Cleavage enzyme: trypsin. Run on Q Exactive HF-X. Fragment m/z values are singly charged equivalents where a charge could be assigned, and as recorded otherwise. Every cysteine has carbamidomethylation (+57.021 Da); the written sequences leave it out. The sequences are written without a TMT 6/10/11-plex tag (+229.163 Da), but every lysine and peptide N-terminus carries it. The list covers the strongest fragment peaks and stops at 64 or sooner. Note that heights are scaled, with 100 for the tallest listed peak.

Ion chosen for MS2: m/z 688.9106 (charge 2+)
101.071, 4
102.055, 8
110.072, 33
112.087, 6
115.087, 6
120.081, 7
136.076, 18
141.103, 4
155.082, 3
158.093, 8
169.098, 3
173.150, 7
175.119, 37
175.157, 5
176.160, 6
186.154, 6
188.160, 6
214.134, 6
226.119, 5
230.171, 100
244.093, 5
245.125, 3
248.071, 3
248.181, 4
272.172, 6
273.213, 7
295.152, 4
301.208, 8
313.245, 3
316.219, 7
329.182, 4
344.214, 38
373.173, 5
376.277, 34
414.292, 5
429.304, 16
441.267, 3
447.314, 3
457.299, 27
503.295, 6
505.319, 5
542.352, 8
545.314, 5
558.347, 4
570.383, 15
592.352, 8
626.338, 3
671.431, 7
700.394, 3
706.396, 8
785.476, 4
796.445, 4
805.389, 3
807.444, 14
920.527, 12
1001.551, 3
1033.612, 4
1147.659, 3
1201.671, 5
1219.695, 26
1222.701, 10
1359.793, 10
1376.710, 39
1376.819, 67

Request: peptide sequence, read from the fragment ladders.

The precursor is at m/z 688.9106, its charge is 2+, and its neutral mass is 1375.807 Da.

Starting from water plus a proton (19.018), the y series reads from the C-terminus:
y1 376.277: +357.259 = K(+229.16)
y2 505.319: +129.042 = E
y3 592.352: +87.033 = S
y4 706.396: +114.044 = N
y5 807.444: +101.048 = T
y6 920.527: +113.083 = L/I
y7 1033.612: +113.085 = L/I
The gap from the last y ion to the whole peptide (MH+) is 343.20, which corresponds to N with the terminal +229.16

The b-ion series, read from the N-terminus, with a start of 1.007 (one proton):
b1 344.214: +343.207 = N with the terminal +229.16
b2 457.299: +113.085 = L/I
b3 570.383: +113.084 = L/I
b4 671.431: +101.048 = T
b5 785.476: +114.045 = N
b7 1001.551: +216.075 = a gap that may be D + T, or E + S (this step gives no order)
Going from the last b ion to the whole peptide (MH+ minus water): 357.25 = K(+229.16)

The peptide NILTNSEK is the match, with a theoretical mass of 1375.808 Da. The ladders do not distinguish L from I.

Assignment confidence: very strong, 99%
Interpreted peaks:
ion	m/z
E immonium	102.055
intact tag	230.171
a1	316.219
LTN internal	329.182
b1	344.214
y1	376.277
a2	429.304
b2	457.299
y2	505.319
b3	570.383
y3	592.352
b4	671.431
y4	706.396
b5	785.476
y5	807.444
y6	920.527
b7	1001.551
y7	1033.612
precursor	1376.819